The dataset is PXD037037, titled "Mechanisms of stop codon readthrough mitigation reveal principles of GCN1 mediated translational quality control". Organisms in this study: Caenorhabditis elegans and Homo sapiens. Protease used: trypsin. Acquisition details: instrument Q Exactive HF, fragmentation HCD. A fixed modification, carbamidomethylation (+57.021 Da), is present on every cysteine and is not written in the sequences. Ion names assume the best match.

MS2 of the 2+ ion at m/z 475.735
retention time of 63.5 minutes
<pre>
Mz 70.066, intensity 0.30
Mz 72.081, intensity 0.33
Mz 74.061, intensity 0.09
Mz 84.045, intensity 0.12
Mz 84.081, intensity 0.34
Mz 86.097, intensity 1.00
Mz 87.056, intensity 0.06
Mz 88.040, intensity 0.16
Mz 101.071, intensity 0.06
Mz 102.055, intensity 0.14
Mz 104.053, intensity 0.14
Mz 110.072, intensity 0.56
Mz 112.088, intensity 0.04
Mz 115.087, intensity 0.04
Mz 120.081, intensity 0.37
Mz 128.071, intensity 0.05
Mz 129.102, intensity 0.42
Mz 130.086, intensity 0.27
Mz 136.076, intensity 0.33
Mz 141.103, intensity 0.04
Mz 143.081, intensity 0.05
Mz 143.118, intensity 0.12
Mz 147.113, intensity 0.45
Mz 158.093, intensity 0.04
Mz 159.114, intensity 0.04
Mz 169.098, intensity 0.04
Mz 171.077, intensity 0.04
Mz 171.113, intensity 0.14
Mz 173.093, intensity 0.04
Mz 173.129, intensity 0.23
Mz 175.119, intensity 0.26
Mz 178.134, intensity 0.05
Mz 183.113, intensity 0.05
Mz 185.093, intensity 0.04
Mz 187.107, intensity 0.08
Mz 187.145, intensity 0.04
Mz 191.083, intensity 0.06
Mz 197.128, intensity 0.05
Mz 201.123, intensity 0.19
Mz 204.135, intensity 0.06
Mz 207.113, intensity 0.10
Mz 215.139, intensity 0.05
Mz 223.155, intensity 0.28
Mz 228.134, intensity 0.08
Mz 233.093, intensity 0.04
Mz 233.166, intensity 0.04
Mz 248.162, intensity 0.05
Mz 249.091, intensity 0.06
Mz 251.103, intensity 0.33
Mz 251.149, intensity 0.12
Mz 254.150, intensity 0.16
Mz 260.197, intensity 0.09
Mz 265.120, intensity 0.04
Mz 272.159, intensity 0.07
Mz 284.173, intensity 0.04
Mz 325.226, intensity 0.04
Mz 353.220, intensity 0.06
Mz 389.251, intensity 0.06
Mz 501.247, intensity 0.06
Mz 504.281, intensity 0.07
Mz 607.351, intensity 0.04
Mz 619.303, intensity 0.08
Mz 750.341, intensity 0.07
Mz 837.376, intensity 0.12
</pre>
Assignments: 175.119 = y_1 +R | 389.251 = y_3 +TI | 504.281 = y_4 +D | 619.303 = y_5 +D | 750.341 = y_6 +M | 837.376 = y_7 +S | 201.123 = b_2 +LS | 158.093 = y_1-NH3 | 183.113 = b_2-H2O | 173.129 = a_2 | 74.061 = immonium T | 86.097 = immonium L/I | 88.040 = immonium D | 104.053 = immonium M | 112.088 = immonium R-NH3
Likeliest peptide: LSMDDTIR
Confidence: confident, 99%
Molecular formula: C38H67N11O15S; Cleavages seen: 6 of 7; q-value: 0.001